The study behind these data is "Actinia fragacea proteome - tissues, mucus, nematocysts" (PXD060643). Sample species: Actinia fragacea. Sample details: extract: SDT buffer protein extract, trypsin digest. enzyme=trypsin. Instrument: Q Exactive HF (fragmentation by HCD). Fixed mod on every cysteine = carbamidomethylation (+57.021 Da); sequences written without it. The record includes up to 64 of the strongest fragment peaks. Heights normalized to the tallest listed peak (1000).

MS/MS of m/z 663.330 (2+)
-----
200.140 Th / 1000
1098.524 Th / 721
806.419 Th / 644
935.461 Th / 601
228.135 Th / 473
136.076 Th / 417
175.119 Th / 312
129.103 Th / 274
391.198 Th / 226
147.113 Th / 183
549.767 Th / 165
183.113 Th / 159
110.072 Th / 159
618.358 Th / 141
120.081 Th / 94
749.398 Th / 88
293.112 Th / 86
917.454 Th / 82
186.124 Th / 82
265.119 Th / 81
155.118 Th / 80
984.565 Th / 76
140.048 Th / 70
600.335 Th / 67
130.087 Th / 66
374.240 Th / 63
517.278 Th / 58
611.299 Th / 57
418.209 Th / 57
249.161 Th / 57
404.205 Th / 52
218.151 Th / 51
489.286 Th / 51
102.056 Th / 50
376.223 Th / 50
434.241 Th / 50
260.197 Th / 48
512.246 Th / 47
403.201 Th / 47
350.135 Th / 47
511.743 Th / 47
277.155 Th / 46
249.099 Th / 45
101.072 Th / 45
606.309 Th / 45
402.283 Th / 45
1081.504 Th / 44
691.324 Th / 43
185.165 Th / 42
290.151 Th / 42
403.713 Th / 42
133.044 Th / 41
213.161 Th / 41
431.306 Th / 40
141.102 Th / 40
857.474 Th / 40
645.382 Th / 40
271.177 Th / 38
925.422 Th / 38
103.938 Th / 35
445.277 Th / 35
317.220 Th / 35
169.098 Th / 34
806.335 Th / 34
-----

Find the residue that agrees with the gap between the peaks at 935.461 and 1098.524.
The distance between the peaks is 163.063, which fits the residue mass of tyrosine (Y), 163.063.

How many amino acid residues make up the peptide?
It has 11 residues.

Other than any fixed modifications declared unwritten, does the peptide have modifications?
No, none.

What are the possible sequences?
{"NLYEGMSEVKR": 0.99}

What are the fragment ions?
Imm-E 102.056, Imm-Y 136.076, y1 175.119, a2 200.140, b2 228.135, internal LY-CO 249.161, internal YE-CO 265.119, internal LY 277.155, internal YE 293.112, internal YEG 350.135, b3 391.198, y3 402.283, y7²⁺ 403.713, y9²⁺ 549.767, y10²⁺ 606.309, y5 618.358, y6 749.398, y7 806.419, y8-H2O 917.454, y8 935.461, y9-NH3 1081.504, y9 1098.524

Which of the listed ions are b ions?
b2 and b3.

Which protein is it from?
Uncharacterized protein LOC116300603 (LOC116300603, A0A6P8ICM1, Actinia tenebrosa), residues 251 to 261.

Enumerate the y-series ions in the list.
y1, y3, y5, y6, y7, y8, y9 and y10.

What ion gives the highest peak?
The peak at m/z 200.140 comes from a2, that is, the first 2 residues (NL), charge 1+, minus CO.